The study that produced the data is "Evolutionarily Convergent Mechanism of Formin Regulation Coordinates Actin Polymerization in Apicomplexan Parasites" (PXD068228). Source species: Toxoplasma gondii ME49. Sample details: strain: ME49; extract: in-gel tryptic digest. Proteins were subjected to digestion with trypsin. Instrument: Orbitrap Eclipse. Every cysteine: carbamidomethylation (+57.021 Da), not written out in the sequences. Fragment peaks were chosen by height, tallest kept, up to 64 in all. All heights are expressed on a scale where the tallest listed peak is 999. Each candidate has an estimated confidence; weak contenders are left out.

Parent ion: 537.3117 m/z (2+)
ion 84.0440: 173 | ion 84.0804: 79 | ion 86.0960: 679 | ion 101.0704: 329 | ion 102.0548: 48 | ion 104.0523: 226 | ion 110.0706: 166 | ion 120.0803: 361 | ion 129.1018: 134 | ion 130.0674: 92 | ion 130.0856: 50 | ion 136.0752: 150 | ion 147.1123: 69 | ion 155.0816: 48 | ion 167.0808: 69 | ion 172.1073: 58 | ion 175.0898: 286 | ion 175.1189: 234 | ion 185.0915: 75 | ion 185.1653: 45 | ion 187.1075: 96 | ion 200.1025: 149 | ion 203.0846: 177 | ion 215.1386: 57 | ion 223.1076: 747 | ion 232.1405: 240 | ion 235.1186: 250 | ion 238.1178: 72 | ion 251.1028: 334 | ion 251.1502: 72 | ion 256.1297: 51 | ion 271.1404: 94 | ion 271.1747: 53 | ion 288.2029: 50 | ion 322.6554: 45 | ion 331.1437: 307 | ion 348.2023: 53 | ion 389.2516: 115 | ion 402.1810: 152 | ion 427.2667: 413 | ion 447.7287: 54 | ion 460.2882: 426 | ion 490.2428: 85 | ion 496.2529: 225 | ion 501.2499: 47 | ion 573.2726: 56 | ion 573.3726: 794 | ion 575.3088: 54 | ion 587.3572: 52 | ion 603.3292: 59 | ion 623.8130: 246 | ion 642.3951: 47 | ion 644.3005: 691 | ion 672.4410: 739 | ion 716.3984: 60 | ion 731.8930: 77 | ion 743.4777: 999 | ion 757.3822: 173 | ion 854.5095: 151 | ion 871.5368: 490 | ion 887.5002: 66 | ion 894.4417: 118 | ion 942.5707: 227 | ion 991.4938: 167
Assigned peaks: {"84.0440": "imm Q-NH3", "86.0960": "imm L/I", "101.0704": "imm Q", "104.0523": "imm M", "172.1073": "internal AQ-CO", "175.0898": "a2", "175.1189": "y1", "200.1025": "internal AQ", "203.0846": "b2", "215.1386": "internal TL", "271.1404": "internal AQA", "271.1747": "y2-NH3", "288.2029": "y2", "331.1437": "b3", "389.2516": "y3", "402.1810": "b4", "427.2667": "y8-H2O²⁺", "460.2882": "y4", "501.2499": "b5", "573.3726": "y5", "672.4410": "y6", "743.4777": "y7", "854.5095": "y8-NH3", "871.5368": "y8", "942.5707": "y9"}
Best match: MAQAVLATLR [almost certain]
Molecular formula: C46H84N14O13S | Precursor mass error: +2.4 ppm | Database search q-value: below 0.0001 | Protein: Nop14-like family protein (TGME49_313130, A0A125YJC1) | Position in protein: 958-967 | Precursor neutral mass: 1072.609 Da